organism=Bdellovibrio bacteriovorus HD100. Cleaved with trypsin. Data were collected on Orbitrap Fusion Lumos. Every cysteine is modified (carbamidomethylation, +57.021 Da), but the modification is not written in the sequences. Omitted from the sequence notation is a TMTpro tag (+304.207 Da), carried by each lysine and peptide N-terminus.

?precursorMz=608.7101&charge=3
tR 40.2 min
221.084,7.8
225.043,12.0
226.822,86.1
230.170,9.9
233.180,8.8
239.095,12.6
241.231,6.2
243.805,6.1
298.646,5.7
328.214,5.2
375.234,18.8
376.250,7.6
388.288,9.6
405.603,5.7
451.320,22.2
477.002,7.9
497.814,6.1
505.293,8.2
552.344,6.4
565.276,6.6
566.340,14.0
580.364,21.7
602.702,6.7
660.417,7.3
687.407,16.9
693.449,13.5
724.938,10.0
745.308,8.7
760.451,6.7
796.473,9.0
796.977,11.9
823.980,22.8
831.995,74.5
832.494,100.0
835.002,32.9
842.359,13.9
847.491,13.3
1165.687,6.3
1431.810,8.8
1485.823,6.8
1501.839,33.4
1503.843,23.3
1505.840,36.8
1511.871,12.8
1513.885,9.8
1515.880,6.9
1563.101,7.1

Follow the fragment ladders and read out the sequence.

Precursor neutral mass is 1823.108 Da (m/z 608.7101, charge state 3+).

y ions, from the C-terminus, starting at water plus a proton (19.018):
y1 451.320: +432.302 = K(+304.21)
y2 580.364: +129.044 = E
y3 693.449: +113.085 = L/I
Last y ion to whole peptide (MH+): 1130.67 = a stretch that the mass alone does not identify

b ions read from the N-terminal end; the starting point is a proton (1.007):
b1 376.250: +375.243 = A with the terminal +304.21
b2 505.293: +129.043 = E

The complement of y 693.449 lies 626.38 from b 505.293: a stretch that the mass alone does not identify

These singly charged ions give only part of the sequence: AE<626.38>LEK. L is written for L/I.

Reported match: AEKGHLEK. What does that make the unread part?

Gap 626.38 -> K[TMTpro]GH (626.382)
Its calculated mass is 1823.109 Da, and the precursor gives 1823.108.

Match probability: 0.99
Peak labels:
451.32  y1
580.36  y2
687.41  b7 2+
566.34  b5 2+
693.45  y3
724.94  y7 2+
505.29  b2
376.25  b1
660.42  y6 2+
602.70  p-H2O 3+
497.81  b4 2+